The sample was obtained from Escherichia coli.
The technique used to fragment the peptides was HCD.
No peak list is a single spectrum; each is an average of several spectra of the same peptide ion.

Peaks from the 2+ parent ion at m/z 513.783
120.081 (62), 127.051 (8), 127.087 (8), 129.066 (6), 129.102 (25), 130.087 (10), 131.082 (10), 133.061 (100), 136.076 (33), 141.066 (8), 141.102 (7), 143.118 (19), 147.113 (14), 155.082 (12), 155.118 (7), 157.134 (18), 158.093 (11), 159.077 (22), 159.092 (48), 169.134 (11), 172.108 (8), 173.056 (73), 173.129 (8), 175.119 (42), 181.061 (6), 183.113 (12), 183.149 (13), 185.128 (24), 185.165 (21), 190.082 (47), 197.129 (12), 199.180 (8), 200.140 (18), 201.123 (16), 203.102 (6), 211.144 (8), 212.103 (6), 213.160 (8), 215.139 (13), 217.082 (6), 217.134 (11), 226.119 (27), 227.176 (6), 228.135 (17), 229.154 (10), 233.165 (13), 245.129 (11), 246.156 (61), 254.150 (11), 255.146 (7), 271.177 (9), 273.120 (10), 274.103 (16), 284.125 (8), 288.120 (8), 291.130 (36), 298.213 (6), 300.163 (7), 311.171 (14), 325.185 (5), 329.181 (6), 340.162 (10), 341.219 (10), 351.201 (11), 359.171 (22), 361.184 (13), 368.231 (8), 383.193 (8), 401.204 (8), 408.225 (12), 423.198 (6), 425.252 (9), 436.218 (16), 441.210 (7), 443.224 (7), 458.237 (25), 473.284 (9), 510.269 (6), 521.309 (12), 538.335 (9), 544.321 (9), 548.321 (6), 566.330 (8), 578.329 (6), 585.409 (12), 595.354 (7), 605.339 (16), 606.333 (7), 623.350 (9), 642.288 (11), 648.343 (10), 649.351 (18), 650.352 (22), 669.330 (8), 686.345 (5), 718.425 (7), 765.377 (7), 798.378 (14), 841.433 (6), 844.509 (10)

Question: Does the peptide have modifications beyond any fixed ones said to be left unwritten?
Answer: No.

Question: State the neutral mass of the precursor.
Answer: Multiplying (m/z − 1.00728) by 2 gives a neutral mass of 1025.551 Da.

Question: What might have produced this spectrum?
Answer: LGIGPQGLTGN [99%]

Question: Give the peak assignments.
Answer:
  133.061 y1
  143.118 a2
  173.056 y2-NH3
  190.082 y2
  228.135 int GIG
  273.120 y3-H2O
  274.103 y3-NH3
  291.130 y3
  325.185 int GIGP
  329.181 int GLTG
  340.162 int GPQG
  341.219 b4
  443.224 y5-H2O
  538.335 a6
  548.321 b6-H2O
  566.330 b6
  595.354 a7
  605.339 b7-H2O
  606.333 b7-H2O M+1
  623.350 b7
  686.345 y7
  718.425 b8-H2O

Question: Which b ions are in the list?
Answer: b4, b6 and b7.